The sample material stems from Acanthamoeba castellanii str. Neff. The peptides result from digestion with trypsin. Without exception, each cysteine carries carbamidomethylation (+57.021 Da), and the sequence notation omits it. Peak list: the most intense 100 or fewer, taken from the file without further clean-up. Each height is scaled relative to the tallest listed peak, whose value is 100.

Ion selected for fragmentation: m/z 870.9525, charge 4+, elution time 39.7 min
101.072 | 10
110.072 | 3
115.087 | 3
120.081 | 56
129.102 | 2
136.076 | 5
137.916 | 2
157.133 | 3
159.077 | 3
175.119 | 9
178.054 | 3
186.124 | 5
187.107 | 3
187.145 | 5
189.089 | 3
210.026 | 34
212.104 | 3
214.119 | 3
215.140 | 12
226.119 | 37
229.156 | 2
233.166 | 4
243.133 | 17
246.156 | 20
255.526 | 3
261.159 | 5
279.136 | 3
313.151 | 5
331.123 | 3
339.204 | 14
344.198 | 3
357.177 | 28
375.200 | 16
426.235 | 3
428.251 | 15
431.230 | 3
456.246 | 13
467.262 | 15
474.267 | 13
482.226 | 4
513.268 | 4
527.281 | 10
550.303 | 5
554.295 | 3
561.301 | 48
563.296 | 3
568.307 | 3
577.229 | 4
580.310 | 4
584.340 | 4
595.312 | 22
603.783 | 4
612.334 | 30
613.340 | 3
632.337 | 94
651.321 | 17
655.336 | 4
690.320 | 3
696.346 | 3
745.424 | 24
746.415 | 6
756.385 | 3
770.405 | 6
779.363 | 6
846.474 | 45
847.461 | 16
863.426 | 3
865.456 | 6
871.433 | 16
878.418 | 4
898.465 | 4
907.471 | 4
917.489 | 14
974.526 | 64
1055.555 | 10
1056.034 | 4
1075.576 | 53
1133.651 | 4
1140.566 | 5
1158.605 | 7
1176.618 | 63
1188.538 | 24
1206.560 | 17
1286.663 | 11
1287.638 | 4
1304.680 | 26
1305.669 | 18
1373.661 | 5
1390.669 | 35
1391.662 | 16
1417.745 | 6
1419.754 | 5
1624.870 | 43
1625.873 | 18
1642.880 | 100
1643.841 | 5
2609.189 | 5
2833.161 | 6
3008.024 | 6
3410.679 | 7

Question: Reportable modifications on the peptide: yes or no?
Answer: The answer is no.

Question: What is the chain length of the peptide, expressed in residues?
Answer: 34 residues long.

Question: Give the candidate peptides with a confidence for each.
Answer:
1. LENVGVSAYDGTLAFLTSPQLQTTGATIASVEAR | 0.99

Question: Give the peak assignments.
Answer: 101.072 [Imm-Q]; 120.081 [Imm-F]; 136.076 [Imm-Y]; 159.077 [internal SA]; 175.119 [y1]; 186.124 [internal NV-CO]; 187.107 [internal VS]; 189.089 [internal TS]; 214.119 [internal NV]; 215.140 [a2]; 226.119 [internal PQ]; 233.166 [internal FL-CO]; 243.133 [b2]; 246.156 [y2]; 261.159 [internal FL]; 313.151 [internal SPQ]; 339.204 [internal PQL]; 357.177 [b3]; 375.200 [y3]; 426.235 [internal SPQL]; 428.251 [a4]; 456.246 [b4]; 467.262 [internal PQLQ]; 474.267 [y4]; 513.268 [b5]; 561.301 [y5]; 568.307 [internal PQLQT]; 580.310 [y12-NH3^2]; 584.340 [a6]; 595.312 [b6-NH3]; 612.334 [b6]; 613.340 [b6 13C]; 632.337 [y6]; 745.424 [y7]; 770.405 [b8]; 846.474 [y8]; 865.456 [y17^2]; 907.471 [y18-NH3^2]; 974.526 [y10]; 1075.576 [y11]; 1158.605 [y12-H2O]; 1176.618 [y12]; 1188.538 [b12-H2O]; 1206.560 [b12]; 1286.663 [y13-H2O]; 1287.638 [y13-NH3]; 1304.680 [y13]; 1373.661 [b14-NH3]; 1390.669 [b14]; 1391.662 [b14 13C]; 1624.870 [y16-H2O]; 1625.873 [y16-H2O 13C]; 1642.880 [y16]

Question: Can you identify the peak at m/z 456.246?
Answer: At m/z 456.246: b4, corresponding to the first 4 residues (LENV), charge 1+.